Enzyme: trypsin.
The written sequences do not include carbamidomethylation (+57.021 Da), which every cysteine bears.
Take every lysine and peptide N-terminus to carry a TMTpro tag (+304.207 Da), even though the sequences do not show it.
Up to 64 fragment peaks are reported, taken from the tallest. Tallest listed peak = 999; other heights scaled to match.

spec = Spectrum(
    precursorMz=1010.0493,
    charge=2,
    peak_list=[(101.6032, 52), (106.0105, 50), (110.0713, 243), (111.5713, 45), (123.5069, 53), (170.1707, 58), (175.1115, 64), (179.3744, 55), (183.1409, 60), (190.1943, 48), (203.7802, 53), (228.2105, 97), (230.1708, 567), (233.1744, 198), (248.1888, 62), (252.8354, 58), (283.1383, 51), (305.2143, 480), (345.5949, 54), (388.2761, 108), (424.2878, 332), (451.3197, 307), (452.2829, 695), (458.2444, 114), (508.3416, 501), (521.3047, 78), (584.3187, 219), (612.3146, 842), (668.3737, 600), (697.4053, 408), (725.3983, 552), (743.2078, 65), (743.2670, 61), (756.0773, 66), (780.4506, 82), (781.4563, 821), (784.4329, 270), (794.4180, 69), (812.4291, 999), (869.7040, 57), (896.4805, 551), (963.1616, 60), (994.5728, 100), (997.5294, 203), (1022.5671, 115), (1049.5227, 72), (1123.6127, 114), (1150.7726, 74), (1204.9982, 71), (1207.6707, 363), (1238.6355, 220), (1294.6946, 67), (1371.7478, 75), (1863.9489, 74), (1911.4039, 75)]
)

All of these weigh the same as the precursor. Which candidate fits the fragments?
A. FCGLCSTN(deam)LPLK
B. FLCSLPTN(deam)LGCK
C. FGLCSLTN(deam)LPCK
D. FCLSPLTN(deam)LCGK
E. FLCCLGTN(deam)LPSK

Candidate D: FCLSPLTN(deam)LCGK.

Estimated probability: 99%
Assignments: 451.32: y(1), 508.34: y(2), 668.37: y(3), 781.46: y(4), 896.48: y(5), 997.53: y(6), 1207.67: y(8), 1294.69: y(9), 452.28: b(1), 612.31: b(2), 725.40: b(3), 812.43: b(4), 1022.57: b(6), 1123.61: b(7), 1238.64: b(8), 794.42: b(4)-H2O, 424.29: a(1), 584.32: a(2), 697.41: a(3), 784.43: a(4), 994.57: a(6), 305.21: intact tag